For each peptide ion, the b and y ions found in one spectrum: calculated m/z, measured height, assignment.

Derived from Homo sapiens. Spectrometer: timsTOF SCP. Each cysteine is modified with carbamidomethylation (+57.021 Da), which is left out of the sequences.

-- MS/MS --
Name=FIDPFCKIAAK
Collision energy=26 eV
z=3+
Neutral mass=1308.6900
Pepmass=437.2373
Peak | Ion m/z | int [%] | ion
1 | 289.19 | 66 | y3
2 | 402.27 | 40 | y4
3 | 419.24 | 100 | y7^2
4 | 467.76 | 61 | y8^2
5 | 473.24 | 43 | b4
6 | 525.28 | 63 | y9^2
7 | 546.78 | 39 | b9^2
8 | 690.40 | 14 | y6
9 | 837.47 | 46 | y7

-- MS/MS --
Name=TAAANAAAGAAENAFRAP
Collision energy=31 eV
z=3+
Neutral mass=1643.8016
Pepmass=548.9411
Peak | Ion m/z | int [%] | ion
1 | 315.17 | 41 | b4
2 | 343.21 | 37 | y3
3 | 490.28 | 40 | y4
4 | 500.25 | 32 | b6
5 | 561.31 | 23 | y5
6 | 571.28 | 15 | b7
7 | 642.32 | 100 | b8
8 | 675.36 | 31 | y6
9 | 699.34 | 17 | b9
10 | 770.38 | 20 | b10
11 | 772.38 | 32 | y17^2
12 | 804.40 | 30 | y7
13 | 875.44 | 42 | y8
14 | 970.46 | 9 | b12
15 | 1003.50 | 26 | y10
16 | 1145.57 | 30 | y12

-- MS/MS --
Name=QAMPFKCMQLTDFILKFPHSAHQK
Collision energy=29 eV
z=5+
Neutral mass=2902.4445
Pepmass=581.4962
Peak | Ion m/z | int [%] | ion
1 | 275.17 | 70 | y2
2 | 331.14 | 56 | b3
3 | 354.18 | 87 | y6^2
4 | 412.23 | 11 | y3
5 | 432.20 | 54 | b7^2
6 | 476.24 | 40 | y8^2
7 | 483.27 | 82 | y4
8 | 561.75 | 66 | b9^2
9 | 570.30 | 23 | y5
10 | 575.26 | 77 | b5
11 | 596.83 | 90 | y10^2
12 | 707.36 | 66 | y6
13 | 726.91 | 100 | y12^2
14 | 784.42 | 77 | y13^2
15 | 804.41 | 24 | y7
16 | 834.95 | 11 | y14^2
17 | 951.48 | 34 | y8
18 | 1050.53 | 49 | b17^2

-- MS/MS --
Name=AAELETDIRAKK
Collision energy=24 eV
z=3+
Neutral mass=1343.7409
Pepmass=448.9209
Peak | Ion m/z | int [%] | ion
1 | 308.22 | 22 | y5^2
2 | 346.24 | 30 | y3
3 | 416.26 | 38 | y7^2
4 | 480.78 | 18 | y8^2
5 | 502.35 | 15 | y4
6 | 537.32 | 100 | y9^2
7 | 601.84 | 23 | y10^2
8 | 615.43 | 15 | y5
9 | 730.33 | 20 | b7
10 | 730.46 | 5 | y6
11 | 831.50 | 23 | y7
12 | 960.55 | 14 | y8

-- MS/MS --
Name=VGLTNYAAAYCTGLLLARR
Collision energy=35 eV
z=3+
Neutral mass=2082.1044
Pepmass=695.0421
Peak | Ion m/z | int [%] | ion
1 | 270.18 | 46 | b3
2 | 371.23 | 36 | b4
3 | 402.26 | 24 | y3
4 | 450.29 | 50 | y8^2
5 | 485.27 | 21 | b5
6 | 515.34 | 6 | y4
7 | 530.31 | 46 | y9^2
8 | 611.84 | 37 | y10^2
9 | 628.43 | 20 | y5
10 | 647.36 | 91 | y11^2
11 | 648.34 | 26 | b6
12 | 682.88 | 100 | y12^2
13 | 718.40 | 86 | y13^2
14 | 719.37 | 12 | b7
15 | 741.51 | 13 | y6
16 | 790.41 | 5 | b8
17 | 798.53 | 21 | y7
18 | 799.93 | 50 | y14^2
19 | 856.95 | 29 | y15^2
20 | 899.58 | 12 | y8
21 | 907.47 | 27 | y16^2
22 | 955.00 | 27 | b18^2
23 | 964.01 | 46 | y17^2
24 | 992.53 | 35 | y18^2

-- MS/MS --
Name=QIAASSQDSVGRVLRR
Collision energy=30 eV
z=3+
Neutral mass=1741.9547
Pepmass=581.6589
Peak | Ion m/z | int [%] | ion
1 | 242.15 | 35 | b2
2 | 313.19 | 18 | b3
3 | 384.22 | 20 | b4
4 | 444.30 | 16 | y3
5 | 471.80 | 28 | y8^2
6 | 529.31 | 26 | y9^2
7 | 543.37 | 22 | y4
8 | 593.34 | 33 | y10^2
9 | 636.86 | 23 | y11^2
10 | 680.38 | 36 | y12^2
11 | 706.88 | 29 | b14^2
12 | 715.89 | 26 | y13^2
13 | 751.41 | 100 | y14^2
14 | 784.93 | 26 | b15^2
15 | 807.96 | 42 | y15^2

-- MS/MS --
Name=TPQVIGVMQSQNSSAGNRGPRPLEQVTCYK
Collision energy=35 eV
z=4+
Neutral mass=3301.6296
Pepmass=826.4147
Peak | Ion m/z | int [%] | ion
1 | 310.18 | 62 | y2
2 | 327.17 | 61 | b3
3 | 426.23 | 100 | b4
4 | 470.21 | 55 | y3
5 | 539.32 | 81 | b5
6 | 571.25 | 57 | y4
7 | 596.34 | 58 | b6
8 | 695.41 | 37 | b7
9 | 826.45 | 41 | b8
10 | 923.47 | 39 | y16^2
11 | 1067.53 | 29 | y19^2
12 | 1132.07 | 21 | b22^2
13 | 1175.07 | 30 | y21^2

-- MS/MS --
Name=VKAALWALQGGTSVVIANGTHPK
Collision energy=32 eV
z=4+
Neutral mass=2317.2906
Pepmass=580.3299
Peak | Ion m/z | int [%] | ion
1 | 228.17 | 57 | b2
2 | 244.17 | 58 | y2
3 | 299.21 | 100 | b3
4 | 335.21 | 58 | b6^2
5 | 370.24 | 35 | b4
6 | 370.73 | 66 | b7^2
7 | 381.22 | 81 | y3
8 | 427.27 | 81 | b8^2
9 | 482.27 | 20 | y4
10 | 483.33 | 35 | b5
11 | 491.30 | 60 | b9^2
12 | 539.29 | 56 | y5
13 | 598.84 | 19 | b12^2
14 | 640.85 | 41 | y13^2
15 | 653.34 | 43 | y6
16 | 669.36 | 89 | y14^2
17 | 669.41 | 52 | b6
18 | 724.37 | 72 | y7
19 | 740.45 | 65 | b7
20 | 741.43 | 90 | b15^2
21 | 837.46 | 47 | y8
22 | 853.53 | 17 | b8
23 | 936.53 | 19 | y9
24 | 1035.59 | 18 | y10

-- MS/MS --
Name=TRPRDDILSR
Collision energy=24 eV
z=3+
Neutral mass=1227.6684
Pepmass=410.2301
Peak | Ion m/z | int [%] | ion
1 | 258.16 | 31 | b2
2 | 262.15 | 34 | y2
3 | 313.67 | 11 | b5^2
4 | 371.19 | 100 | b6^2
5 | 375.24 | 40 | y3
6 | 427.73 | 19 | b7^2
7 | 484.27 | 36 | b8^2
8 | 486.27 | 56 | y8^2
9 | 488.32 | 65 | y4
10 | 511.31 | 13 | b4
11 | 603.35 | 32 | y5
12 | 718.37 | 55 | y6

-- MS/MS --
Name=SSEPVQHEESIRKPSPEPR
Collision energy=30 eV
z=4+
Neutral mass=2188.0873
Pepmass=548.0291
Peak | Ion m/z | int [%] | ion
1 | 272.17 | 100 | y2
2 | 483.78 | 30 | y8^2
3 | 498.27 | 64 | y4
4 | 500.24 | 38 | b5
5 | 583.84 | 42 | y10^2
6 | 585.30 | 23 | y5
7 | 648.36 | 73 | y11^2
8 | 682.35 | 27 | y6
9 | 712.88 | 81 | y12^2
10 | 781.41 | 31 | y13^2
11 | 810.45 | 45 | y7
12 | 845.44 | 56 | y14^2
13 | 846.42 | 62 | b15^2
14 | 894.97 | 54 | y15^2

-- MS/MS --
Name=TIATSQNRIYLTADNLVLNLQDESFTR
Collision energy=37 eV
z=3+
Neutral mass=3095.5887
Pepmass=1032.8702
Peak | Ion m/z | int [%] | ion
1 | 276.17 | 55 | y2
2 | 286.18 | 41 | b3
3 | 387.22 | 50 | b4
4 | 423.24 | 45 | y3
5 | 441.70 | 94 | y7^2
6 | 493.27 | 78 | b9^2
7 | 510.27 | 54 | y4
8 | 639.31 | 37 | y5
9 | 661.34 | 100 | y11^2
10 | 717.39 | 59 | b13^2
11 | 717.88 | 25 | y12^2
12 | 754.34 | 22 | y6
13 | 774.90 | 45 | y13^2
14 | 831.93 | 44 | b15^2
15 | 832.42 | 67 | y14^2
16 | 872.46 | 38 | b8
17 | 882.40 | 30 | y7
18 | 888.47 | 90 | b16^2
19 | 938.00 | 74 | b17^2
20 | 985.54 | 29 | b9
21 | 994.54 | 62 | b18^2
22 | 995.48 | 19 | y8
23 | 1051.57 | 29 | b19^2
24 | 1109.52 | 50 | y9
25 | 1148.61 | 18 | b10
26 | 1222.61 | 36 | y10

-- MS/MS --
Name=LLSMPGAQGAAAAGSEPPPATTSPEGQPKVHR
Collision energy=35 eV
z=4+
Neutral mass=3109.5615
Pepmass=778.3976
Peak | Ion m/z | int [%] | ion
1 | 312.18 | 31 | y2
2 | 411.25 | 54 | y3
3 | 445.25 | 47 | b4
4 | 567.80 | 51 | y10^2
5 | 599.32 | 64 | b6
6 | 636.39 | 24 | y5
7 | 670.36 | 23 | b7
8 | 752.90 | 56 | y14^2
9 | 798.42 | 45 | b8
10 | 849.95 | 100 | y16^2
11 | 855.44 | 21 | b9
12 | 986.50 | 49 | y19^2
13 | 1057.53 | 37 | y21^2
14 | 1068.55 | 15 | b12

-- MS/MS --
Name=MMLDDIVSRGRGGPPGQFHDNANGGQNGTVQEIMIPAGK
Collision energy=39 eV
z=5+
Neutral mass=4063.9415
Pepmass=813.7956
Peak | Ion m/z | int [%] | ion
1 | 263.09 | 14 | b2
2 | 275.17 | 49 | y3
3 | 365.22 | 41 | y7^2
4 | 372.22 | 92 | y4
5 | 485.31 | 37 | y5
6 | 543.30 | 14 | y10^2
7 | 616.35 | 42 | y6
8 | 622.34 | 81 | y12^2
9 | 637.82 | 100 | b11^2
10 | 666.33 | 66 | b12^2
11 | 719.31 | 13 | b6
12 | 729.43 | 75 | y7
13 | 858.48 | 30 | y8
14 | 905.41 | 67 | b8
15 | 986.53 | 57 | y9
16 | 1007.49 | 81 | y20^2
17 | 1085.60 | 65 | y10
18 | 1176.55 | 14 | b22^2